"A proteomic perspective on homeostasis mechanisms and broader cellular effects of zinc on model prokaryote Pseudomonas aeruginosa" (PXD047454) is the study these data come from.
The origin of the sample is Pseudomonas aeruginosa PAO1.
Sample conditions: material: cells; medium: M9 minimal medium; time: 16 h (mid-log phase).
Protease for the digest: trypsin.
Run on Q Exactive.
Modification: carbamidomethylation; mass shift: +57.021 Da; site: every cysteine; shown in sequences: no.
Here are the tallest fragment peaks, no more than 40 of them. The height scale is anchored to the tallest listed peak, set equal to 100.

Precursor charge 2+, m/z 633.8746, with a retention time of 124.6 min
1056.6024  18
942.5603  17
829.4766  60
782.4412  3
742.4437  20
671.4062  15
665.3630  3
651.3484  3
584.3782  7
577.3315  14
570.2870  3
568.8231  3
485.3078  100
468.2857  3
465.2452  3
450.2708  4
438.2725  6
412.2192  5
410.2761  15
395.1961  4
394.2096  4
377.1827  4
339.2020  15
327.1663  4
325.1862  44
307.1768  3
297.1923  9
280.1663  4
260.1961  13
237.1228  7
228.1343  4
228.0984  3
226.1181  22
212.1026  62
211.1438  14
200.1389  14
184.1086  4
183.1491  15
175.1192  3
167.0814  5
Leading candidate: LPNISASVPQLK - 99%
Calculated mass: 1265.7343 Da; Precursor mass error: +0.2 ppm; Share of listed intensity explained: 91%; Taxon: Pseudomonas aeruginosa; Neutral mass: 1265.735 Da
Ions assigned: [(260.1961, "y2"), (485.3078, "y4"), (584.3782, "y5"), (671.4062, "y6"), (742.4437, "y7"), (829.4766, "y8"), (942.5603, "y9"), (1056.6024, "y10"), (577.3315, "y11^2+"), (211.1438, "b2"), (325.1862, "b3"), (438.2725, "b4"), (782.4412, "b8"), (468.2857, "y4-17"), (568.8231, "y11-17^2+"), (307.1768, "b3-18"), (665.3630, "b7-18"), (183.1491, "a2"), (297.1923, "a3"), (410.2761, "a4"), (184.1086, "internal-PN-28"), (200.1389, "internal-NI-28"), (212.1026, "internal-PN"), (226.1181, "internal-PQ"), (228.1343, "internal-NI"), (339.2020, "internal-PQL"), (412.2192, "internal-PNIS"), (570.2870, "internal-PNISAS")]